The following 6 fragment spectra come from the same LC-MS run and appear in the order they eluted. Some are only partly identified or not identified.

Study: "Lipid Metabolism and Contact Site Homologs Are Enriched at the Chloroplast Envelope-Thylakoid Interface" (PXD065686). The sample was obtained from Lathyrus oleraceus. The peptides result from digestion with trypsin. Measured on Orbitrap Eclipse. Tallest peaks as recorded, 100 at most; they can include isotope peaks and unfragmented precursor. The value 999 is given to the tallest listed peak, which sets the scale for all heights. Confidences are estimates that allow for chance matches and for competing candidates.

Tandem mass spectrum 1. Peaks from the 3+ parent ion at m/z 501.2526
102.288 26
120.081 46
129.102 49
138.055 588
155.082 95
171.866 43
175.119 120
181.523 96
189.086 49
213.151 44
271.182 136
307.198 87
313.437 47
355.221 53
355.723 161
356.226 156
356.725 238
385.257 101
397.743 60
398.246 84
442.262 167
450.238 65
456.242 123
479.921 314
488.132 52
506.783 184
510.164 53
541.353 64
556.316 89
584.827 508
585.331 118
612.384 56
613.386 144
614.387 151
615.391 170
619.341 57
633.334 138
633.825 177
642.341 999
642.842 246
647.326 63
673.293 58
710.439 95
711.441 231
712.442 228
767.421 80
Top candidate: (pyro)-QYTNLYLEYRR (confidence 50%)
Observed mass: 1500.736 Da
Ion assignments:
mz,ion
506.783,y7++
175.119,y1+
450.238,y6++

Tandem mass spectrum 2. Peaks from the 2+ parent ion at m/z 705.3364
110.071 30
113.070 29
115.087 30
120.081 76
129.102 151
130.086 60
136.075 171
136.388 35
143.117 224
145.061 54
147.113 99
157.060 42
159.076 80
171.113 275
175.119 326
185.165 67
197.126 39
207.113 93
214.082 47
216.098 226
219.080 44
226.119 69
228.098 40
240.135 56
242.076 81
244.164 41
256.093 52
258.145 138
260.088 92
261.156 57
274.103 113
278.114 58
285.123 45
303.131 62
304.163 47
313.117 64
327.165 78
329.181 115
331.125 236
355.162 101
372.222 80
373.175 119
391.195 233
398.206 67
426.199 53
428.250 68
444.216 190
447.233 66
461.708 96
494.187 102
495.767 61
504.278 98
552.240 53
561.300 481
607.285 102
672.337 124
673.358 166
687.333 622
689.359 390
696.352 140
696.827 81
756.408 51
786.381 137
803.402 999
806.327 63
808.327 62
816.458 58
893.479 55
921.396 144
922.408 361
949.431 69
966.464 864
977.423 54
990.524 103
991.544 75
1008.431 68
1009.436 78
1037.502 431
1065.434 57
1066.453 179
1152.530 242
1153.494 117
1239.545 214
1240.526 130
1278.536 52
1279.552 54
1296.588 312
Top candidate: not identified
Observed mass: 1408.658 Da

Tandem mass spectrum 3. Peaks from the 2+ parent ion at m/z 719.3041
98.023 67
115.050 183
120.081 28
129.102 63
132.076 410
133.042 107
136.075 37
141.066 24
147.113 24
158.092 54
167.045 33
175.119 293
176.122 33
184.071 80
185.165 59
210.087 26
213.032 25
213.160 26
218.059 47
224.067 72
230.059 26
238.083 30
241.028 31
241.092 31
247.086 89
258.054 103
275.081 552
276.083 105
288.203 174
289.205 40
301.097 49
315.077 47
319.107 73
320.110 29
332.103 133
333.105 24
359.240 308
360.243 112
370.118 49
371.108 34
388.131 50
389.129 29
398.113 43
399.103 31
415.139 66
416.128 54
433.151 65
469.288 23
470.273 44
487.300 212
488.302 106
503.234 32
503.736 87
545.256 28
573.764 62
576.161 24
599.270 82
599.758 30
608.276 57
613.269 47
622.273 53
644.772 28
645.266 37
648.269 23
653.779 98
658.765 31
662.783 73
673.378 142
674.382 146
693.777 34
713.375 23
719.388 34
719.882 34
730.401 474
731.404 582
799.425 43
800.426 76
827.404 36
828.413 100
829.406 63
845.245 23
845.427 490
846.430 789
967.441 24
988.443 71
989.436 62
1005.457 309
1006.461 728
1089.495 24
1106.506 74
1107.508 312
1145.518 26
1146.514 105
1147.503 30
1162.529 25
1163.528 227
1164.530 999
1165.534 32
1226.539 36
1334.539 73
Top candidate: no reliable match
Observed mass: 1436.594 Da

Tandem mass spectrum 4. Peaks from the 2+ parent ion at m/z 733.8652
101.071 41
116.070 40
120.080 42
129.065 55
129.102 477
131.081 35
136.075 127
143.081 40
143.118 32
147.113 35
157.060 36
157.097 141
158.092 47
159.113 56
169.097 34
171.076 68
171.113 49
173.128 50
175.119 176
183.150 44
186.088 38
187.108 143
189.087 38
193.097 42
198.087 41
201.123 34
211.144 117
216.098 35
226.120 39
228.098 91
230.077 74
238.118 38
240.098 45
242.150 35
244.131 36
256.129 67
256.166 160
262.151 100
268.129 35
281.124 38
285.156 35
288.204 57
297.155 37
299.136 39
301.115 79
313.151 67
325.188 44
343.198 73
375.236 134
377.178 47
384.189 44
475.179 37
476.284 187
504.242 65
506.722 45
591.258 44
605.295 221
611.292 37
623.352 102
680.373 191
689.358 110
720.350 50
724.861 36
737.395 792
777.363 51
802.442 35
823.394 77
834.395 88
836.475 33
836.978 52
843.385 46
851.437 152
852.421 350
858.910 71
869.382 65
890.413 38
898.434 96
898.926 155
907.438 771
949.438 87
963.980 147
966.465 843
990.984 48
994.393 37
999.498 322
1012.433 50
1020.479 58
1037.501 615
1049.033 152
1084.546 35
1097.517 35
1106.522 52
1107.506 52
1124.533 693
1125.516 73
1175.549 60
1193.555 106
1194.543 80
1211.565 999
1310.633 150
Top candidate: no peptide assigned
Observed mass: 1465.716 Da

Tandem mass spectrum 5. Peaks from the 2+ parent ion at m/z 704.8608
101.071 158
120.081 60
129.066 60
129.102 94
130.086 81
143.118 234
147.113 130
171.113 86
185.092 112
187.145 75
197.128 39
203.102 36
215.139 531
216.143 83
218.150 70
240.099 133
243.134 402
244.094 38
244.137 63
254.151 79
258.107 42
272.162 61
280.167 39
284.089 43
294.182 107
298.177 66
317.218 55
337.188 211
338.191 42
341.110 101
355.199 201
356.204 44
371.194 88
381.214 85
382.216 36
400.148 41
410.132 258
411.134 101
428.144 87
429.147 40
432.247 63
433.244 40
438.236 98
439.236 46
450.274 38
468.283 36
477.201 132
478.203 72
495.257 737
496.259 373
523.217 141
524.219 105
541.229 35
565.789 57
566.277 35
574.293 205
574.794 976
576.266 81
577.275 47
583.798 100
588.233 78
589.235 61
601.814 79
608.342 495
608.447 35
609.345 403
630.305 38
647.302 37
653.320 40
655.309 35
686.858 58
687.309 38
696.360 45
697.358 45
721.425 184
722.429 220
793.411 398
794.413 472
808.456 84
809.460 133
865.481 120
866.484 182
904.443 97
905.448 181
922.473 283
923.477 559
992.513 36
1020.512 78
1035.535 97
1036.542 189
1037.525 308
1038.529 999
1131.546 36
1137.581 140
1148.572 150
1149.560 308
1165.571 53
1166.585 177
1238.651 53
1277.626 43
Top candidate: no confident match
Observed mass: 1407.707 Da
A peptide near this m/z would explain some peaks: GLTTIEPTYDVAK (2+), giving y1+ 147.113, b2+ 171.113, y2+ 218.150, b3+ 272.162, y3+ 317.218, y4+ 432.247, y6+ 696.360, y7+ 793.411, y9+ 1035.535

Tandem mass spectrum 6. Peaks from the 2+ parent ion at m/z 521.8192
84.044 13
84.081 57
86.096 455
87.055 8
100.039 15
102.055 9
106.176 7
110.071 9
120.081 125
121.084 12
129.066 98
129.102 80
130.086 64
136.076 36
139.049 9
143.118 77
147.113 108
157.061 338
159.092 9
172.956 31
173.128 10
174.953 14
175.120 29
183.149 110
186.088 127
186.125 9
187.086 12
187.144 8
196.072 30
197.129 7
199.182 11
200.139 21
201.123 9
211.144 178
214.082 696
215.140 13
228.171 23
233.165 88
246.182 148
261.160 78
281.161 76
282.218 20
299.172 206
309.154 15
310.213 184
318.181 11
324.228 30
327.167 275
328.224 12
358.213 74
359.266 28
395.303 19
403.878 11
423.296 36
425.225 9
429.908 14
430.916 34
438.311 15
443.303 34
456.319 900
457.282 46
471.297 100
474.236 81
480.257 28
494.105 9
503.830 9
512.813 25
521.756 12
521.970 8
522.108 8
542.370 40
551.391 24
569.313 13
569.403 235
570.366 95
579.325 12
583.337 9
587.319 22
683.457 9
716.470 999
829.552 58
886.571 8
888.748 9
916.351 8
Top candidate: unidentified
Observed mass: 1041.624 Da